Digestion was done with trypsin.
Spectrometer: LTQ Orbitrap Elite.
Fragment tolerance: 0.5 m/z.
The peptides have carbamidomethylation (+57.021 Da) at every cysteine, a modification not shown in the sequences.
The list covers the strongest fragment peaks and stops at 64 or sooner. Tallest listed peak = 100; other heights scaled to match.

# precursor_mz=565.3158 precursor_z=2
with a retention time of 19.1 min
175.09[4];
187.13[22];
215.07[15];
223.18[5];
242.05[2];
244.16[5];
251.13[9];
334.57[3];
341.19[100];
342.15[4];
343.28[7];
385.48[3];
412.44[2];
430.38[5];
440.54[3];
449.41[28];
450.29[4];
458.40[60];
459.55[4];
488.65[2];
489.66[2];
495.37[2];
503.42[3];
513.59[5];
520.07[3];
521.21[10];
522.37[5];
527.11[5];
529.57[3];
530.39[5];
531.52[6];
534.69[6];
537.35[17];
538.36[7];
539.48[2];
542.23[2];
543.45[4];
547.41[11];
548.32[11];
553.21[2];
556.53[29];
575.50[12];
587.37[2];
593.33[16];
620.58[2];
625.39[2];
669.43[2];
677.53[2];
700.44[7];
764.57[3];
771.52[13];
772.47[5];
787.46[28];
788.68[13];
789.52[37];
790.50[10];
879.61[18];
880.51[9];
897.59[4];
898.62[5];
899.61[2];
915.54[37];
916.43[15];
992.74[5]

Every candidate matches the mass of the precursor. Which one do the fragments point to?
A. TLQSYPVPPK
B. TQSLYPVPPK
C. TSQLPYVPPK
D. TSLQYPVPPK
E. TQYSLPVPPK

Candidate A. Totals of matched b and y ions: 13 for A, 9 for B, 7 for C, 8 for D and 7 for E.

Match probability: 99%
Interpreted peaks: y3 at 341.19, y8^2 at 458.40, b7 at 789.52, y8 at 915.54, prec-H2O^2 at 556.53, y8-H2O^2 at 449.41, y7 at 787.46, a2 at 187.13, y5 at 537.35, b5 at 593.33, b2 at 215.07, y8 13C at 916.43, b7-H2O at 771.52, b7 13C at 790.50, y6 at 700.44, y5 13C at 538.36, b3 at 343.28, y2 at 244.16, b4 at 430.38, y8-H2O at 897.59